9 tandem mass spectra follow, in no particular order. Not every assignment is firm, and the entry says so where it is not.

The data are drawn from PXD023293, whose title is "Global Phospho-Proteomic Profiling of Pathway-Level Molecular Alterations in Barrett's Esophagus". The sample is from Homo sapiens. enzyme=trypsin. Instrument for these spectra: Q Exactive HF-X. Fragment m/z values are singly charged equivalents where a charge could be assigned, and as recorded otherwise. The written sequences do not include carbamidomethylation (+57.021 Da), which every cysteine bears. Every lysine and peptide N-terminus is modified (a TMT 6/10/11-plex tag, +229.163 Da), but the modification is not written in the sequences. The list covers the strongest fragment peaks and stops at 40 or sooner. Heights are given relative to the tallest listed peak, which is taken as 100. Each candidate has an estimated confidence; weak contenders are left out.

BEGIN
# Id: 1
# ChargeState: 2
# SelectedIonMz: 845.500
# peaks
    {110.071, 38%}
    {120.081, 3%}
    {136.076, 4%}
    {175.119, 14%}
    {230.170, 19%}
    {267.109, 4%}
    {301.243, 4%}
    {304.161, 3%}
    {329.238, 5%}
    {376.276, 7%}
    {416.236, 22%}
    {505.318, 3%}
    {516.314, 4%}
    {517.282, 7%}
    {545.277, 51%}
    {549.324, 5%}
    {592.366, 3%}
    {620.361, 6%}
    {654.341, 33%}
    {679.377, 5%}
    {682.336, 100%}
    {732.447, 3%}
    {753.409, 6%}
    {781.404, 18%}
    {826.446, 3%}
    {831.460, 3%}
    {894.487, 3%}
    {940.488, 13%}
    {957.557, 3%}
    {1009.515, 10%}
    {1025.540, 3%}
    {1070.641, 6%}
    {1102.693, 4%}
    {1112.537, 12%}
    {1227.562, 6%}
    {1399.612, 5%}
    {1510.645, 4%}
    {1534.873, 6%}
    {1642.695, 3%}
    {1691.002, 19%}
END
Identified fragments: 136.076 (immonium Y); 230.170 (intact tag); 301.243 (a1+); 329.238 (b1+); 376.276 (y1+); 505.318 (y2+); 549.324 (b3+); 592.366 (a4+); 620.361 (b4+); 732.447 (y4+); 1070.641 (y7+)
Peptide: VYGAPQLQVEK - highly likely, 90%
Theoretical neutral mass: 1688.9867 Da; Matched intensity: 14%; Cleavages seen: 6 of 10; Precursor neutral mass: 1688.985 Da

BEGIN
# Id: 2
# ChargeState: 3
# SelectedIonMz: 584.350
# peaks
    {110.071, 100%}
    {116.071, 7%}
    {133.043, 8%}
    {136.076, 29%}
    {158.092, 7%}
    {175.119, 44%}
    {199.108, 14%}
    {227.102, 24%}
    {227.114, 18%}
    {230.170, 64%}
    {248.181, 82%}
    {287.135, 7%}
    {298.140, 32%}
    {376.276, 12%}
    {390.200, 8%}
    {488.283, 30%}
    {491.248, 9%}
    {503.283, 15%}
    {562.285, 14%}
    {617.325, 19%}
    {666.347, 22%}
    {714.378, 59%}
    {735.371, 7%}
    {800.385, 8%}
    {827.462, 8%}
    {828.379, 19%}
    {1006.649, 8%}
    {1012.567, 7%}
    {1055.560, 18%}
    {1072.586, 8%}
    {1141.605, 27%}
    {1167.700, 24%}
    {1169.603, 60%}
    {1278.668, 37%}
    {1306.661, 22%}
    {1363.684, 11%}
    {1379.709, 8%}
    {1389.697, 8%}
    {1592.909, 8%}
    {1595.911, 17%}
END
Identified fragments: 133.043 (immonium C(cam)); 230.170 (intact tag); 376.276 (y1+); 1006.649 (y4+)
Peptide: VSVDDLCKK - highly likely, 90%
Theoretical neutral mass: 1750.0267 Da; Matched intensity: 10%; Cleavages seen: 2 of 8; Precursor neutral mass: 1750.028 Da

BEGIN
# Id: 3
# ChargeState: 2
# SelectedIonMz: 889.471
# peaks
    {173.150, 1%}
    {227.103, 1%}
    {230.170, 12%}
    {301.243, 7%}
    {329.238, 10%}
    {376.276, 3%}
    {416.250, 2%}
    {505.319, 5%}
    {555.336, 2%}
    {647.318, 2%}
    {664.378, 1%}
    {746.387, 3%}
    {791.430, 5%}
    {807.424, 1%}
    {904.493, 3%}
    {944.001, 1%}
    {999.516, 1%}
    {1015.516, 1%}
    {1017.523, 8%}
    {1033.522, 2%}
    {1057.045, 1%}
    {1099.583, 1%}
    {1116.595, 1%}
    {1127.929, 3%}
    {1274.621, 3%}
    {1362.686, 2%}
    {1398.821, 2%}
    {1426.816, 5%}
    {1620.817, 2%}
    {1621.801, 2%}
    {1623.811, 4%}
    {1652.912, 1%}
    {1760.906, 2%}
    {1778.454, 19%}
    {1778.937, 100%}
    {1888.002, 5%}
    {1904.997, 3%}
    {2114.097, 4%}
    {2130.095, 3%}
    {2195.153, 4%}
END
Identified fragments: 230.170 (intact tag); 376.276 (y1+); 416.250 (b1+); 505.319 (y2+); 647.318 (b3+); 746.387 (b4+); 904.493 (y6+); 1362.686 (y10+)
Peptide: WCAVQGQVDEK - highly likely, 90%
Theoretical neutral mass: 1776.9234 Da; Matched intensity: 13%; Cleavages seen: 6 of 10; Precursor neutral mass: 1776.927 Da

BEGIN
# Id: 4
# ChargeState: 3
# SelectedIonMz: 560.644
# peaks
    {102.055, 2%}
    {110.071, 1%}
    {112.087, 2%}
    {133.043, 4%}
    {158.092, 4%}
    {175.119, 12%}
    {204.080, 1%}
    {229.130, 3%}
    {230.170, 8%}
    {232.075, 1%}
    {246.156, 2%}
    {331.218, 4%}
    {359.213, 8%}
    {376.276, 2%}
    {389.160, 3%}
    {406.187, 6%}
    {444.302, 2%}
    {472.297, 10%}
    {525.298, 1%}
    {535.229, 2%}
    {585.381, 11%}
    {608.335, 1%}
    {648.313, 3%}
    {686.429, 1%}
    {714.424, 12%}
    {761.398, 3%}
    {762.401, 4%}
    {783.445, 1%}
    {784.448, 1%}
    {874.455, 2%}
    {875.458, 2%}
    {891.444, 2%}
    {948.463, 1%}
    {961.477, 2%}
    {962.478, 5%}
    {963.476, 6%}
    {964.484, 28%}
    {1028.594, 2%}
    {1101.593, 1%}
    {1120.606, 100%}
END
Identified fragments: 110.071 (immonium H); 112.087 (immonium R-NH3); 158.092 (y1-NH3+); 175.119 (y1+); 230.170 (intact tag); 525.298 (b3+); 608.335 (b4-H2O+)
Peptide: ASHTAPQVLFSHR - about even, 60% / TIEKTSEEER - less likely, 5%
The fragments do not clearly separate these candidates.
Precursor neutral mass: 1678.910 Da

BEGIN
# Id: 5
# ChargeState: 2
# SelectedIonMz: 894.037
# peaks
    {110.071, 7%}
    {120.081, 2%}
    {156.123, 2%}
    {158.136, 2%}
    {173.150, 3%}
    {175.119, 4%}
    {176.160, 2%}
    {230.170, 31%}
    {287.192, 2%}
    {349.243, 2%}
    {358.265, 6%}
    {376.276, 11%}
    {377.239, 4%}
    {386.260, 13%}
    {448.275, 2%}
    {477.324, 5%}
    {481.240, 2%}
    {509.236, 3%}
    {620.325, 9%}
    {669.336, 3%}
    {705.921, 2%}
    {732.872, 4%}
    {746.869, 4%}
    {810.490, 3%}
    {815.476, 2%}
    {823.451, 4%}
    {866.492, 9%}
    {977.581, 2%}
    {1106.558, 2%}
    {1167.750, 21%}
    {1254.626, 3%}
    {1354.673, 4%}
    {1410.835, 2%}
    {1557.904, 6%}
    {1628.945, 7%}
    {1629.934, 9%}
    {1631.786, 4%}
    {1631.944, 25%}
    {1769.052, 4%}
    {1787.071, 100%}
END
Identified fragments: 120.081 (immonium F); 230.170 (intact tag); 349.243 (a1+); 358.265 (y1-H2O+); 376.276 (y1+); 377.239 (b1+); 448.275 (b2+); 477.324 (y2+); 620.325 (b4+); 705.921 (y9++); 810.490 (y5+); 977.581 (b5+); 1167.750 (y6+); 1410.835 (y9+); 1787.071 (prec+)
Peptide: FAGDKGYLTK - almost certain, 99%
Theoretical neutral mass: 1786.0598 Da; Matched intensity: 61%; Cleavages seen: 6 of 9; Precursor neutral mass: 1786.059 Da

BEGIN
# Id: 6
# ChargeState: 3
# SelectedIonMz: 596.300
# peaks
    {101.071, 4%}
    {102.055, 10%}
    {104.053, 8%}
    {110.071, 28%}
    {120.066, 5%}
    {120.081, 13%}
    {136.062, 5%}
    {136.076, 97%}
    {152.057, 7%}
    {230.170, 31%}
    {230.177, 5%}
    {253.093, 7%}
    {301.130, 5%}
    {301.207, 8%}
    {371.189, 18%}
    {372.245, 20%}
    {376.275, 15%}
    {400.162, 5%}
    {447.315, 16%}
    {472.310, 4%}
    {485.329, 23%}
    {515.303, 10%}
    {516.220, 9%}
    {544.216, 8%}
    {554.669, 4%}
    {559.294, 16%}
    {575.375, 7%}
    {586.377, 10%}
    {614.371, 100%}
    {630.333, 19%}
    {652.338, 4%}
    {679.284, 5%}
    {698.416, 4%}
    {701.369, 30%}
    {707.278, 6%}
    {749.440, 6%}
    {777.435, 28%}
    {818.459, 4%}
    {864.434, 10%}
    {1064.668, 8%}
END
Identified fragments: 102.055 (y1-H2O+); 110.071 (immonium H); 120.066 (y1+); 120.081 (immonium F); 136.076 (immonium Y); 230.170 (intact tag); 253.093 (internal DH); 301.130 (internal HY); 301.207 (b1+); 372.245 (b2+); 400.162 (internal FDH); 485.329 (b3+); 586.377 (a4+); 614.371 (b4+); 749.440 (a5+); 777.435 (b5+)
Peptide: AALEYLGSFDHYAT - highly likely, 90%
Theoretical neutral mass: 1785.8777 Da; Matched intensity: 64%; Cleavages seen: 6 of 13; Precursor neutral mass: 1785.878 Da

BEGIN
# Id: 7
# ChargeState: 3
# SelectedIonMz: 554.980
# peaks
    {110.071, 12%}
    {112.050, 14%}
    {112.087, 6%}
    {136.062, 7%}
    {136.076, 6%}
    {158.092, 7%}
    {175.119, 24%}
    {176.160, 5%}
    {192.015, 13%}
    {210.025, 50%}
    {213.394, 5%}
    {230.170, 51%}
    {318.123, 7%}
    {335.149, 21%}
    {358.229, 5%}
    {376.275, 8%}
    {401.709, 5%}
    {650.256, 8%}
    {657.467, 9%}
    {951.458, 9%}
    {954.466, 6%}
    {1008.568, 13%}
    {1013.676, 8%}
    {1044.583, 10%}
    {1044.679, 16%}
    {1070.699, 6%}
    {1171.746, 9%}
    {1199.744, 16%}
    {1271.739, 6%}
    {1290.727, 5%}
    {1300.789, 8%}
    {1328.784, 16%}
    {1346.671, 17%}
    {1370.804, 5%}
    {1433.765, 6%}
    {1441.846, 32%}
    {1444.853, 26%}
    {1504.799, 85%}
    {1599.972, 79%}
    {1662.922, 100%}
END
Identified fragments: 112.087 (immonium R-NH3); 158.092 (y1-NH3+); 175.119 (y1+); 230.170 (intact tag); 318.123 (y2-NH3+); 335.149 (y2+); 1070.699 (b5+); 1171.746 (a6+); 1199.744 (b6+); 1300.789 (a7+); 1328.784 (b7+); 1662.922 (prec+)
Peptide: LKQLEEECR - highly likely, 90%
Theoretical neutral mass: 1661.9176 Da; Matched intensity: 36%; Cleavages seen: 4 of 8; Precursor neutral mass: 1661.918 Da

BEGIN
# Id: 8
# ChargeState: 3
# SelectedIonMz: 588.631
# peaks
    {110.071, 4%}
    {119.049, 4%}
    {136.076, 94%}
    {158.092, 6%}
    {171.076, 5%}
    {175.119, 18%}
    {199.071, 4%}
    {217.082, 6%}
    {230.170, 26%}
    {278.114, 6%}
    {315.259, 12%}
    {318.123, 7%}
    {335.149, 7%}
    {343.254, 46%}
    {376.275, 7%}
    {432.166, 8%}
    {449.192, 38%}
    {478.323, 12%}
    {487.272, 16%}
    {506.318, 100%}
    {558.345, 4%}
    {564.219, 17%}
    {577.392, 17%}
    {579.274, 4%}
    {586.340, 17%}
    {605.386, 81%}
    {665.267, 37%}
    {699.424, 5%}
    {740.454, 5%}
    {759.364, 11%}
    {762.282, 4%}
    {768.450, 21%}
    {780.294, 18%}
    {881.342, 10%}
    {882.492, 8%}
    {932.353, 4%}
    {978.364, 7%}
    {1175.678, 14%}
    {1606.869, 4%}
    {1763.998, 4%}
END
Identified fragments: 158.092 (y1-NH3+); 175.119 (y1+); 230.170 (intact tag); 487.272 (b3+); 558.345 (a4+); 579.274 (y5+); 586.340 (b4+); 699.424 (b5+); 759.364 (y7-CH4SO+)
Peptide: AGEVINQPM[Oxidation]MMAAR - more likely than not, 65% / AGEVINQPMMM[Oxidation]AAR - less likely, 15% / AGEVINQPMM[Oxidation]MAAR - less likely, 10%
Positional isomers that this scan does not fully resolve.
Precursor neutral mass: 1762.871 Da

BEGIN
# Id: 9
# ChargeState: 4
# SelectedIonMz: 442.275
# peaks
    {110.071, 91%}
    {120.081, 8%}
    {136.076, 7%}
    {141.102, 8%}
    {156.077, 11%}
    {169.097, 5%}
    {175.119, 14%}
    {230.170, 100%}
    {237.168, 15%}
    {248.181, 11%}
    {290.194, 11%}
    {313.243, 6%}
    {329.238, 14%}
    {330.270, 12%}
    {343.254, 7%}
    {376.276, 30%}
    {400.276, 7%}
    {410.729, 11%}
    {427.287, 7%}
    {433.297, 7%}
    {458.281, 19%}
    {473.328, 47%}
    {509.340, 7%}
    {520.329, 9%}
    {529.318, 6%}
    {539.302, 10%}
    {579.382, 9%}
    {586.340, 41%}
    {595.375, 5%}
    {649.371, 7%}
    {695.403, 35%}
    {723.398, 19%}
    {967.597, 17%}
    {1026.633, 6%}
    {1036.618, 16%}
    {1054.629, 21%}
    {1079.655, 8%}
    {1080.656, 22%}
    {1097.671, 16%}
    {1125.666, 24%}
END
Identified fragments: 230.170 (intact tag); 237.168 (y2++); 376.276 (y1+); 473.328 (y2+); 539.302 (b3+); 967.597 (b5+); 1026.633 (a6+); 1036.618 (b6-H2O+); 1054.629 (b6+); 1097.671 (a7+); 1125.666 (b7+)
Peptide: PDPAKSAPAPK - almost certain, 99%
Theoretical neutral mass: 1765.0707 Da; Matched intensity: 41%; Cleavages seen: 6 of 10; Precursor neutral mass: 1765.071 Da